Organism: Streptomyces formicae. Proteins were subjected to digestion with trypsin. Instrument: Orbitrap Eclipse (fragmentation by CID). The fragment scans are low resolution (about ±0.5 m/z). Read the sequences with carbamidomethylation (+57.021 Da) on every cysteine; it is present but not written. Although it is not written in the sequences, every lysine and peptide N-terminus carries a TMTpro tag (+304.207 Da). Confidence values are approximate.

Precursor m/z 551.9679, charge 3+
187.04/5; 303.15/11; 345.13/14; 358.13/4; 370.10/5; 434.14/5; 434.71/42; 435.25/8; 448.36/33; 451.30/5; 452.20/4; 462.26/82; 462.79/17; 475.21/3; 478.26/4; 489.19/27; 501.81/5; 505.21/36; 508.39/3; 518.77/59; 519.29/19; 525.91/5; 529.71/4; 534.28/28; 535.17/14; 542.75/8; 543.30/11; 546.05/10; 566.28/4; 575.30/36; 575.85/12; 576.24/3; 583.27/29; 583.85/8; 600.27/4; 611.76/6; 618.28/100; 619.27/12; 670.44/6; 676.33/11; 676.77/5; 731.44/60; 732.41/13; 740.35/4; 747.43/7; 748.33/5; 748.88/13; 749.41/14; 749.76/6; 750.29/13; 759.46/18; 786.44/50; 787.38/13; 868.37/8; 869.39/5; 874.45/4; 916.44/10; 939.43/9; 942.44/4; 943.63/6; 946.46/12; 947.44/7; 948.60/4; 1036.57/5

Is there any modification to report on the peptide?
Negative.

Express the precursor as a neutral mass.
Neutral mass: 1652.882 Da; formula: (m/z − 1.00728) × 3.

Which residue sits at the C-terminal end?
R, arginine.

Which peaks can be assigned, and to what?
y(3)+ = 303.15 | y(5)+ = 489.19 | y(6)+ = 618.28 | y(8)+ = 868.37 | y(8)++ = 434.71 | y(9)+ = 939.43 | y(11)++ = 575.30 | b(2)+ = 505.21 | b(5)+ = 786.44 | b(6)++ = 462.26 | b(8)++ = 583.27 | b(9)++ = 611.76 | b(10)++ = 676.33 | b(12)++ = 740.35 | y(11)-H2O++ = 566.28 | y(10)++ or b(7)++ = 518.77 | y(7)+ or b(12)-H2O++ = 731.44 | prec-H2O+++ = 546.05 | y(6)+ iso1 = 619.27 | b(5)+ iso1 = 787.38 | y(8)+ iso1 = 869.39

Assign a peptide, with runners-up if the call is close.
AELPAHLEGEAGR
Certainty: very high, 99%

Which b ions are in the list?
b2, b5, b6, b8, b9, b10 and b12.